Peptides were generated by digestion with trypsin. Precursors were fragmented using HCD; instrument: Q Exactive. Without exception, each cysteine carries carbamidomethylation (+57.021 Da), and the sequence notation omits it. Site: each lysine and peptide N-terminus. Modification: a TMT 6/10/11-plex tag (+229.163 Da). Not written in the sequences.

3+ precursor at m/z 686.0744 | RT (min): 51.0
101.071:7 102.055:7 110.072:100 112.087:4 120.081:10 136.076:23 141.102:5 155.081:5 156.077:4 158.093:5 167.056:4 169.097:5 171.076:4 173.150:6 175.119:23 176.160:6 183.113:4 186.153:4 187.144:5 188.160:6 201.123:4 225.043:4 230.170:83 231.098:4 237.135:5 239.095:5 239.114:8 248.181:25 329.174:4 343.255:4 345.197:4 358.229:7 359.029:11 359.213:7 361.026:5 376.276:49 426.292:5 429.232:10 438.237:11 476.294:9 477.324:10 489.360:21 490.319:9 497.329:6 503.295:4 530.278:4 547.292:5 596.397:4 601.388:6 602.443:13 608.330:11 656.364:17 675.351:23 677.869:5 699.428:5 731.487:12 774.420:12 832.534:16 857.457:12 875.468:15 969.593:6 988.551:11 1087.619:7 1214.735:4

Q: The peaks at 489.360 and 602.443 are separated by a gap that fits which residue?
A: That is a gap of 113.083, so it matches leucine or isoleucine (L/I) (residue mass 113.084).

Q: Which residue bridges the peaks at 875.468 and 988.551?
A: The step is 113.083; leucine or isoleucine (L/I) has residue mass 113.084 and matches it.

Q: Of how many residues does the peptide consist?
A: It contains 14 residues.

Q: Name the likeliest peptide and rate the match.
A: ETSQVTLVHTEILK (confidence 99%)

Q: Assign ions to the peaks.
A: y1 (376.276), y2 (489.360), y3 (602.443), y4 (731.487), y5 (832.534), y6 (969.593), b1 (359.213), b3 (547.292), b4 (675.351), b5 (774.420), b6 (875.468), b7 (988.551), b8 (1087.619), y6-H2O^2 (476.294), b6-H2O (857.457), VT-H2O internal (183.113), VT internal (201.123), TE internal (231.098), VH internal (237.135), HT internal (239.114), immonium Q (101.071), immonium E (102.055), immonium H (110.072), cleaved tag (230.170)